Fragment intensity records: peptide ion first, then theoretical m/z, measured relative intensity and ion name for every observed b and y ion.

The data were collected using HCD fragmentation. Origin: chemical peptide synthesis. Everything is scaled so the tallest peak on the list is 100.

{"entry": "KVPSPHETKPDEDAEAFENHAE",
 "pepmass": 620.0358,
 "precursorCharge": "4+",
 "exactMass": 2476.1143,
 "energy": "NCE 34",
 "peakList": [[148.060,41,"y1"],[219.098,13,"y2"],[228.171,38,"b2"],[323.687,7,"b6 2+"],[356.156,62,"y3"],[373.659,23,"y6 2+"],[388.208,4,"b7 2+"],[406.216,3,"b11 3+"],[412.255,6,"b4"],[438.732,3,"b8 2+"],[449.230,6,"b12 3+"],[470.199,51,"y4"],[487.572,10,"b13 3+"],[511.251,6,"b14 3+"],[599.242,100,"y5"],[646.367,4,"b6"],[656.945,6,"y17 3+"],[673.341,8,"b12 2+"],[689.296,17,"y18 3+"],[718.307,10,"y19 3+"],[730.854,5,"b13 2+"],[746.310,86,"y6"],[750.658,10,"y20 3+"],[766.373,11,"b14 2+"],[801.339,11,"y14 2+"],[817.348,65,"y7"],[830.894,10,"b15 2+"],[866.413,15,"b16 2+"],[876.457,6,"b8"],[916.384,6,"y16 2+"],[946.390,18,"y8"],[1017.427,10,"y9"],[1033.440,5,"y18 2+"]]}

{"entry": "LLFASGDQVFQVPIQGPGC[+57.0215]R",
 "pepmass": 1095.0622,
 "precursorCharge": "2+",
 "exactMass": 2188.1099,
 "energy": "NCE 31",
 "peakList": [[175.119,2,"y1"],[227.175,11,"b2"],[335.150,1,"y2"],[374.244,7,"b3"],[392.171,1,"y3"],[445.281,2,"b4"],[489.224,7,"y4"],[532.313,1,"b5"],[546.245,17,"y5"],[674.304,10,"y6"],[704.361,2,"b7"],[787.388,2,"y7"],[832.420,4,"b8"],[884.441,100,"y8"],[931.488,7,"b9"],[983.509,19,"y9"],[1078.557,2,"b10"],[1111.568,12,"y10"],[1206.615,3,"b11"],[1258.636,27,"y11"],[1305.684,3,"b12"],[1357.704,7,"y12"],[1485.763,4,"y13"],[1600.790,2,"y14"],[1657.812,3,"y15"],[1744.844,4,"y16"]]}

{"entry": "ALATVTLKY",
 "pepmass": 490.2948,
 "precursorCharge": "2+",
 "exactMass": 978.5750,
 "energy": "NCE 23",
 "peakList": [[182.081,22,"y1"],[185.128,49,"b2"],[256.166,15,"b3"],[310.176,8,"y2"],[312.192,2,"y5 2+"],[357.213,6,"b4"],[398.234,5,"y7 2+"],[399.758,4,"b8 2+"],[423.260,4,"y3"],[454.776,3,"y8 2+"],[456.282,3,"b5"],[524.308,16,"y4"],[557.329,3,"b6"],[623.376,17,"y5"],[670.413,5,"b7"],[724.424,33,"y6"],[795.461,100,"y7"],[798.508,5,"b8"],[908.545,3,"y8"]]}

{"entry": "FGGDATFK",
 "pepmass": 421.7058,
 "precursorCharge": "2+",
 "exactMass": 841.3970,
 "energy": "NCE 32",
 "peakList": [[147.113,25,"y1"],[205.097,28,"b2"],[262.119,4,"b3"],[294.181,64,"y2"],[319.661,1,"y6 2+"],[377.146,6,"b4"],[395.229,27,"y3"],[448.183,1,"b5"],[466.266,27,"y4"],[549.230,5,"b6"],[581.293,6,"y5"],[638.314,30,"y6"],[695.336,100,"y7"]]}

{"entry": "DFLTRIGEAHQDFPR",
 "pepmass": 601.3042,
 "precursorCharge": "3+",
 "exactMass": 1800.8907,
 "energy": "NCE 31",
 "peakList": [[175.119,9,"y1"],[263.103,27,"b2"],[272.172,14,"y2"],[376.187,5,"b3"],[400.196,47,"y6 2+"],[419.240,61,"y3"],[435.714,50,"y7 2+"],[466.745,1,"b8 2+"],[477.234,2,"b4"],[500.236,2,"y8 2+"],[528.747,7,"y9 2+"],[534.267,49,"y4"],[570.793,25,"b10 2+"],[585.289,6,"y10 2+"],[633.336,6,"b5"],[634.823,31,"b11 2+"],[662.326,100,"y5"],[663.339,30,"y11 2+"],[692.336,45,"b12 2+"],[713.863,55,"y12 2+"],[746.420,3,"b6"],[765.870,9,"b13 2+"],[770.405,96,"y13 2+"],[799.385,18,"y6"],[803.441,4,"b7"],[843.939,3,"y14 2+"],[870.422,5,"y7"],[932.484,49,"b8"],[1003.521,67,"b9"],[1056.486,1,"y9"],[1140.580,9,"b10"],[1169.570,3,"y10"]]}

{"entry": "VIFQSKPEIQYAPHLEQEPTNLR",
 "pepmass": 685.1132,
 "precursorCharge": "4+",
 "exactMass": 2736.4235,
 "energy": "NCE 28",
 "peakList": [[175.119,2,"y1"],[213.160,42,"b2"],[288.203,1,"y2"],[300.677,3,"y5 2+"],[360.228,2,"b3"],[402.246,1,"y3"],[465.258,1,"b8 2+"],[488.287,1,"b4"],[503.294,1,"y4"],[550.291,1,"y9 2+"],[575.319,1,"b5"],[585.830,1,"b10 2+"],[600.346,10,"y5"],[618.820,2,"y10 2+"],[667.347,15,"y11 2+"],[679.013,8,"y17 3+"],[702.865,3,"y12 2+"],[702.880,3,"b12 2+"],[721.711,4,"y18 3+"],[729.389,2,"y6"],[750.722,15,"y19 3+"],[784.397,9,"y13 2+"],[793.408,12,"y20 3+"],[842.431,100,"y21 3+"],[848.426,5,"y14 2+"],[857.448,4,"y7"],[904.968,2,"y15 2+"],[929.509,2,"b8"],[969.489,1,"y16 2+"],[986.490,5,"y8"],[1018.016,21,"y17 2+"],[1082.063,1,"y18 2+"],[1099.574,2,"y9"],[1125.579,5,"y19 2+"],[1333.686,3,"y11"],[1333.715,3,"b11"],[1404.723,1,"y12"],[1404.752,1,"b12"]]}

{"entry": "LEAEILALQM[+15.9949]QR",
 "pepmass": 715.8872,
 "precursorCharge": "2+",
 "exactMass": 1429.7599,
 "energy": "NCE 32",
 "peakList": [[175.119,11,"y1"],[243.134,89,"b2"],[303.178,10,"y2"],[314.171,70,"b3"],[443.214,54,"b4"],[450.213,17,"y3"],[556.298,18,"b5"],[578.271,39,"y4"],[669.382,4,"b6"],[691.356,55,"y5"],[740.419,7,"b7"],[762.393,91,"y6"],[875.477,100,"y7"],[988.561,35,"y8"],[1117.603,16,"y9"],[1188.641,26,"y10"]]}

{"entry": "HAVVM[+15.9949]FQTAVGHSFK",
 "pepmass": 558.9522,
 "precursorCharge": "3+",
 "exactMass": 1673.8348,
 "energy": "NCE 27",
 "peakList": [[147.113,6,"y1"],[209.103,23,"b2"],[259.640,1,"y4 2+"],[277.641,50,"b5 2+"],[288.150,4,"y5 2+"],[294.181,5,"y2"],[308.172,11,"b3"],[337.685,9,"y6 2+"],[351.176,13,"b6 2+"],[373.203,10,"y7 2+"],[381.213,12,"y3"],[407.240,36,"b4"],[415.205,14,"b7 2+"],[423.727,14,"y8 2+"],[465.729,34,"b8 2+"],[487.756,3,"y9 2+"],[501.247,4,"b9 2+"],[518.272,9,"y4"],[550.781,3,"b10 2+"],[554.276,100,"b5"],[561.291,6,"y10 2+"],[575.294,48,"y5"],[634.808,4,"y11 2+"],[647.822,4,"b12 2+"],[674.362,49,"y6"],[684.342,5,"y12 2+"],[691.338,3,"b13 2+"],[701.344,30,"b6"],[733.877,8,"y13 2+"],[745.399,51,"y7"],[764.872,2,"b14 2+"],[769.395,6,"y14 2+"],[829.403,10,"b7"],[846.447,84,"y8"],[930.450,4,"b8"],[974.505,7,"y9"],[1001.487,6,"b9"],[1100.556,1,"b10"],[1121.574,6,"y10"],[1157.577,1,"b11"],[1268.609,1,"y11"]]}

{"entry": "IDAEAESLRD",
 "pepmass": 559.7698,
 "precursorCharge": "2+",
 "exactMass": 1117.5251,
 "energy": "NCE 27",
 "peakList": [[134.045,1,"y1"],[229.118,100,"b2"],[290.146,7,"y2"],[300.155,38,"b3"],[345.674,1,"y6 2+"],[403.230,7,"y3"],[410.196,1,"y7 2+"],[429.198,18,"b4"],[445.714,9,"y8 2+"],[490.262,33,"y4"],[493.251,6,"b9 2+"],[500.235,6,"b5"],[503.228,2,"y9 2+"],[619.305,46,"y5"],[629.278,2,"b6"],[690.342,89,"y6"],[716.310,1,"b7"],[819.384,36,"y7"],[829.394,1,"b8"],[890.421,76,"y8"],[1005.448,52,"y9"]]}

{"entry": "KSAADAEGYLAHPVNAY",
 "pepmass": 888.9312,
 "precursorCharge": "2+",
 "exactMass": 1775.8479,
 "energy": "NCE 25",
 "peakList": [[216.134,8,"b2"],[358.208,9,"b4"],[367.161,10,"y3"],[473.235,28,"b5"],[544.273,9,"b6"],[563.282,100,"y5"],[607.794,37,"b12 2+"],[656.320,12,"b13 2+"],[673.315,17,"b7"],[700.341,21,"y6"],[705.854,57,"b14 2+"],[762.876,63,"b15 2+"],[771.378,12,"y7"],[798.394,90,"b16 2+"],[884.462,15,"y8"],[893.400,9,"b9"],[1006.484,14,"b10"],[1047.526,4,"y9"],[1077.521,30,"b11"],[1104.547,24,"y10"],[1214.580,76,"b12"],[1233.590,9,"y11"],[1304.627,9,"y12"],[1410.701,5,"b14"],[1419.654,6,"y13"]]}

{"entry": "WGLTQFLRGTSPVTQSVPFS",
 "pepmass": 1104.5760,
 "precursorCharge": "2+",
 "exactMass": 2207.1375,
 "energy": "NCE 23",
 "peakList": [[244.108,1,"b2"],[253.118,5,"y2"],[350.171,100,"y3"],[357.192,1,"b3"],[449.239,5,"y4"],[458.240,1,"b4"],[536.271,1,"y5"],[586.298,1,"b5"],[624.330,1,"b11 2+"],[664.330,2,"y6"],[672.857,1,"b12 2+"],[722.391,2,"b13 2+"],[733.367,1,"b6"],[738.396,1,"y14 2+"],[765.378,2,"y7"],[772.915,3,"b14 2+"],[836.944,7,"b15 2+"],[846.451,1,"b7"],[864.446,1,"y8"],[880.460,9,"b16 2+"],[929.994,8,"b17 2+"],[961.499,4,"y9"],[978.521,1,"b18 2+"],[1002.552,4,"b8"],[1048.531,1,"y10"],[1052.055,1,"b19 2+"],[1059.573,1,"b9"],[1160.621,5,"b10"],[1206.600,1,"y12"],[1247.653,11,"b11"],[1362.701,1,"y13"],[1443.774,7,"b13"],[1475.785,1,"y14"],[1544.822,3,"b14"],[1622.854,1,"y15"],[1672.881,3,"b15"],[1750.912,1,"y16"],[1759.913,1,"b16"],[1858.981,23,"b17"]]}

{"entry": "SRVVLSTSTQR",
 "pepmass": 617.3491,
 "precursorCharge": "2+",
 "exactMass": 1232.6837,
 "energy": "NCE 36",
 "peakList": [[175.119,86,"y1"],[244.140,41,"b2"],[303.178,10,"y2"],[343.209,11,"b3"],[372.224,7,"b7 2+"],[404.225,4,"y3"],[442.277,20,"b4"],[491.257,12,"y4"],[555.361,29,"b5"],[573.833,11,"y10 2+"],[592.305,23,"y5"],[642.393,17,"b6"],[679.337,93,"y6"],[743.441,24,"b7"],[792.421,93,"y7"],[830.473,26,"b8"],[891.489,88,"y8"],[931.521,23,"b9"],[990.558,100,"y9"],[1059.579,25,"b10"]]}